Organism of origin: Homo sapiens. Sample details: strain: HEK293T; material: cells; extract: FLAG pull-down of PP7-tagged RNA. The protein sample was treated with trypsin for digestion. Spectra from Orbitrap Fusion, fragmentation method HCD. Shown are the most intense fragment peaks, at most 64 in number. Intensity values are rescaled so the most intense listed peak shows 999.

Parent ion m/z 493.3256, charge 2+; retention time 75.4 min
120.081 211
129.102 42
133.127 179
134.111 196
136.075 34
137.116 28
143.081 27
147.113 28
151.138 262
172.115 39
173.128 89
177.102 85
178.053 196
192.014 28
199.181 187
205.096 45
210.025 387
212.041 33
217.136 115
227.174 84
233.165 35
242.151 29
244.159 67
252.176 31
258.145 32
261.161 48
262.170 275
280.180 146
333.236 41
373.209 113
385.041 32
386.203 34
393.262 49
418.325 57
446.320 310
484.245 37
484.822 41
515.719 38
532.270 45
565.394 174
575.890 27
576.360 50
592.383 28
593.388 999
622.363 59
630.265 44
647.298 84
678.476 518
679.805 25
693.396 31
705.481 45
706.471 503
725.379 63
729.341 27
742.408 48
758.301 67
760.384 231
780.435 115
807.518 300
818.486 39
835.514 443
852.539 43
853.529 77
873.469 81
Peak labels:
- y_1+, 151.138
- y_2+, 280.180
- y_3+, 393.262
- b_3+, 333.236
- b_4+, 446.320
- b_5+, 593.388
- b_6+, 706.471
- b_7+, 835.514
- y_1-H2O+, 133.127
- y_1-NH3+, 134.111
- y_2-H2O+, 262.170
- b_5-NH3+, 576.360
- b_7-NH3+, 818.486
- a_4+, 418.325
- a_5+, 565.394
- a_6+, 678.476
- a_7+, 807.518
- internal IF-CO, 233.165
- internal IF, 261.161
- F immonium, 120.081
Likeliest peptide: R[Label:13C(6)]VAIFIEK[Label:2H(4)] (0.99)
Mods: a heavy SILAC label on R1 and a SILAC label on K8 | Molecular formula: C40[13C]6H74[2H]4N12O11 | Monoisotopic mass: 984.6365 Da | Error: +0.1 ppm | Share of listed intensity explained: 61% | Bond coverage: 5 of 7 | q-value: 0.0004 | Protein match: Protein RCC2 (RCC2, Q9P258) | Protein positions: 311-318 | Protein's organism: Homo sapiens | Measured neutral mass: 984.637 Da | Order taken from the database: R1-A3